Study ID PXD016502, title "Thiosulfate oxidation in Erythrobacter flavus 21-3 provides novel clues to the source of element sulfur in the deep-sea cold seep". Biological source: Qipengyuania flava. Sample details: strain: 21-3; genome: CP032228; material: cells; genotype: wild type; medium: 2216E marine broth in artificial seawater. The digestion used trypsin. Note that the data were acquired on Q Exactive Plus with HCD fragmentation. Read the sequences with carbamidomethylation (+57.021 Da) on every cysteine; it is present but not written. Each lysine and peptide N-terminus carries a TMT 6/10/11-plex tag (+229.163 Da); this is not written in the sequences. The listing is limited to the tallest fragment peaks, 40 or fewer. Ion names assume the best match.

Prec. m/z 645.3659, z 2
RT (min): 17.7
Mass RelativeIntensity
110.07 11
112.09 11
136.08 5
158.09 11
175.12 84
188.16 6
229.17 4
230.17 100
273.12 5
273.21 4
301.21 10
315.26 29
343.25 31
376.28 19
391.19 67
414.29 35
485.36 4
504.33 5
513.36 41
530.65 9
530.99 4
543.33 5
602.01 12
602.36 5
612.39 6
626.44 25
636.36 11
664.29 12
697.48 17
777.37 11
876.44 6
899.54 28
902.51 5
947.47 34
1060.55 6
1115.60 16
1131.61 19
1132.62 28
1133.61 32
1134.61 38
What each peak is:
  175.12 y1
  391.19 y3
  664.29 y6
  777.37 y7
  876.44 y8
  947.47 y9
  343.25 b1
  414.29 b2
  513.36 b3
  626.44 b4
  697.48 b5
  899.54 b7
  1115.60 b9
  158.09 y1-NH3
  273.12 y2-NH3
  315.26 a1
  485.36 a3
  636.36 parent-H2O^2
  112.09 imm(R-NH3)
  230.17 intact tag
Proposed peptide: IAVIASDTDR (99%)
Molecular formula: C52[13C]4H97N14[15N]O19
Calculated mass: 1288.7190 Da
Precursor mass error: -1.3 ppm
Bonds covered: 7 of 9
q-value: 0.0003
Observed mass: 1288.717 Da